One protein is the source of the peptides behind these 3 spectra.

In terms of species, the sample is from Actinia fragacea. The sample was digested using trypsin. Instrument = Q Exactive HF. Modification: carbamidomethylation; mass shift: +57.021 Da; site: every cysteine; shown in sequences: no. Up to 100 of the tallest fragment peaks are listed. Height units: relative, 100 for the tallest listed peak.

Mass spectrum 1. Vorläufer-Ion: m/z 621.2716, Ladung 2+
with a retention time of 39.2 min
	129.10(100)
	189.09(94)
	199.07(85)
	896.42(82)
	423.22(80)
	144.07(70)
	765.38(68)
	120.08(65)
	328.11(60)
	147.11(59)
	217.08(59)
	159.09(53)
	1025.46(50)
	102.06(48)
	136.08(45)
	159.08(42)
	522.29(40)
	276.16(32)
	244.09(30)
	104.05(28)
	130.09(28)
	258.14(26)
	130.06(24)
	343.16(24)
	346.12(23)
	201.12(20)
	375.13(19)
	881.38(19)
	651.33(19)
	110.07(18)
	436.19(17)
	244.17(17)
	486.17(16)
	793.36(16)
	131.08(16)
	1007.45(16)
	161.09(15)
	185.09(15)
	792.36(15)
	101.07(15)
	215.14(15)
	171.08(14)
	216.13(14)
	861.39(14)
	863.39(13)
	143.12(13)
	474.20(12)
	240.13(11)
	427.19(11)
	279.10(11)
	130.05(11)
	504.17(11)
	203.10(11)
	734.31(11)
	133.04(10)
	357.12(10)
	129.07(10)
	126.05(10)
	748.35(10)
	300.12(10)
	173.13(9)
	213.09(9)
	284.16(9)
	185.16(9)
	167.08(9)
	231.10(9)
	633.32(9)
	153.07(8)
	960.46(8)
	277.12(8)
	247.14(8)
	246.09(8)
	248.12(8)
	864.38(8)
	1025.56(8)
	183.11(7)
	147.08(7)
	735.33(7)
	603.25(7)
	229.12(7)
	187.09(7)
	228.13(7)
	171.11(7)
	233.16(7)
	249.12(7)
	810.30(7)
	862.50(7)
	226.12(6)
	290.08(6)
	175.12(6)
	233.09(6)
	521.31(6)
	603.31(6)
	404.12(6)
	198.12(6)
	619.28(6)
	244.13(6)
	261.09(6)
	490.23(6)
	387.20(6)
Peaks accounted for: 147.11 [y(1)], 276.16 [y(2)], 423.22 [y(3)], 522.29 [y(4)], 651.33 [y(5)], 765.38 [y(6)], 896.42 [y(7)], 1025.46 [y(8)], 217.08 [b(2)], 346.12 [b(3)], 129.10 [y(1)-H2O], 130.09 [y(1)-NH3], 258.14 [y(2)-H2O], 633.32 [y(5)-H2O], 748.35 [y(6)-NH3], 1007.45 [y(8)-H2O], 199.07 [b(2)-H2O], 328.11 [b(3)-H2O], 189.09 [a(2)], 201.12 [int(EV-CO)], 203.10 [int(TE-CO)], 213.09 [int(TE-H2O)], 229.12 [int(EV)], 231.10 [int(TE)], 233.09 [int(EM-CO)], 244.09 [int(NE)], 246.09 [int(MN)], 247.14 [int(VF)], 249.12 [int(FE-CO)], 261.09 [int(EM)], 277.12 [int(FE)], 343.16 [int(NEV)], 357.12 [int(EMN-H2O)], 375.13 [int(EMN)], 474.20 [int(MNEV)], 490.23 [int(NEVF)], 504.17 [int(EMNE)], 102.06 [imm. E], 104.05 [imm. M], 120.08 [imm. F]
Peptide: DTEMNEVFEK, probability 0.99

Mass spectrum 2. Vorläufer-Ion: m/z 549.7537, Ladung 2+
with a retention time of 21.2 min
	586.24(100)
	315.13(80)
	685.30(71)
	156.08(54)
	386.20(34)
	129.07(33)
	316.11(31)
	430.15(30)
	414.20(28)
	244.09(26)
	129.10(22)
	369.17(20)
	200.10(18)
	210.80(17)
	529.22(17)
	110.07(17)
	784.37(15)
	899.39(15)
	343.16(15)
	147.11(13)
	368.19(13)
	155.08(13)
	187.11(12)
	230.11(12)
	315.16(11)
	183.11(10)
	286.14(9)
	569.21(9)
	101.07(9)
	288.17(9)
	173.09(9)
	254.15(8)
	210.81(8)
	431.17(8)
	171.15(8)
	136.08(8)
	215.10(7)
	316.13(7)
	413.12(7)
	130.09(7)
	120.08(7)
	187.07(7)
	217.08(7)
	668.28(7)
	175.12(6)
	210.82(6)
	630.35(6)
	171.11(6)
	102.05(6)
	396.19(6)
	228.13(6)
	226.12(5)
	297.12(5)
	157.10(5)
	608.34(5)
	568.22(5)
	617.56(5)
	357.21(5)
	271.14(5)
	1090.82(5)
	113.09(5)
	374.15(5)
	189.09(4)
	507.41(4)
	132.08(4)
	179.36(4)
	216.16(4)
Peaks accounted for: 156.08 [y(1)], 316.11 [y(2)], 430.15 [y(3)], 529.22 [y(4)], 586.24 [y(5)], 685.30 [y(6)], 343.16 [y(6)^2], 784.37 [y(7)], 899.39 [y(8)], 129.07 [b(2)], 200.10 [b(3)], 315.13 [b(4)], 414.20 [b(5)], 413.12 [y(3)-NH3], 569.21 [y(5)-NH3], 668.28 [y(6)-NH3], 297.12 [b(4)-H2O], 396.19 [b(5)-H2O], 101.07 [a(2)], 386.20 [a(5)], 129.10 [int(VG-CO)], 157.10 [int(VG)], 187.07 [int(AD)], 187.11 [int(DV-CO)], 215.10 [int(DV)], 244.09 [int(GAD)], 271.14 [int(GVN)], 286.14 [int(ADV)], 374.15 [int(VNC)], 431.17 [int(GVNC)], 110.07 [imm. H]
Peptide: AGADVVGVNCH, probability 0.99

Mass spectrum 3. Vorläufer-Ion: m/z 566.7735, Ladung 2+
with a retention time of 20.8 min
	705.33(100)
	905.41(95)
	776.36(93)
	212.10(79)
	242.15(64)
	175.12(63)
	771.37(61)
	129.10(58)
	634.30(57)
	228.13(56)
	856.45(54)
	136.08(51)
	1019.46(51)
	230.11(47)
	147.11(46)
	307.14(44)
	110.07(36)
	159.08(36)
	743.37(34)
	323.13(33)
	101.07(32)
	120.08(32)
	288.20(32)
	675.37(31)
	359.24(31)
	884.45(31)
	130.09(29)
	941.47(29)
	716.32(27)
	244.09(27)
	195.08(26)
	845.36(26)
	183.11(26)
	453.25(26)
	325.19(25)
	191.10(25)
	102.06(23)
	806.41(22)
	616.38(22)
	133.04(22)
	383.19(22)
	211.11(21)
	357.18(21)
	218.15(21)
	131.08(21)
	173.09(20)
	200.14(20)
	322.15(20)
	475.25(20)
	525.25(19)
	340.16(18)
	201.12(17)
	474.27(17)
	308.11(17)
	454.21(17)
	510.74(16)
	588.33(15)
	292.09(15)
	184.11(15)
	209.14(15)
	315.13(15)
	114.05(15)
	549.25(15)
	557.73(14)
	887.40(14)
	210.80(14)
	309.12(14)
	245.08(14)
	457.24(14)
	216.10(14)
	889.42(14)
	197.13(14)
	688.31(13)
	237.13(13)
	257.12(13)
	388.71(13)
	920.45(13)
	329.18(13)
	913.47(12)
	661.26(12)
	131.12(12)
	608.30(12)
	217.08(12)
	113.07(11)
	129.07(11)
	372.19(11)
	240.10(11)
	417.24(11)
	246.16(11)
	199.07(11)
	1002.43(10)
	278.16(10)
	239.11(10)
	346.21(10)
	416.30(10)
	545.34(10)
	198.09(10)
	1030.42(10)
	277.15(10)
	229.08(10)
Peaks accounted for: 175.12 [y(1)], 246.16 [y(2)], 359.24 [y(3)], 474.27 [y(4)], 634.30 [y(5)], 705.33 [y(6)], 776.36 [y(7)], 905.41 [y(8)], 1019.46 [y(9)], 228.13 [b(2)], 357.18 [b(3)], 457.24 [y(4)-NH3], 688.31 [y(6)-NH3], 1002.43 [y(9)-NH3], 211.11 [b(2)-NH3], 200.14 [a(2)], 329.18 [a(3)], 315.13 [int(NEA)], 102.06 [imm. E], 133.04 [imm. C(cam)]
Peptide: INEAACDIAR, probability 0.99

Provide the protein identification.
Betaine--homocysteine S-methyltransferase 1-like (LOC116294619, A0A6P8HSE7, Actinia tenebrosa).

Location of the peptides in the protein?
INEAACDIAR (93-102), AGADVVGVNCH (202-212), DTEMNEVFEK (385-394).

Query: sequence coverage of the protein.
Residues covered: 31; residues in the protein: 404; coverage: 8%.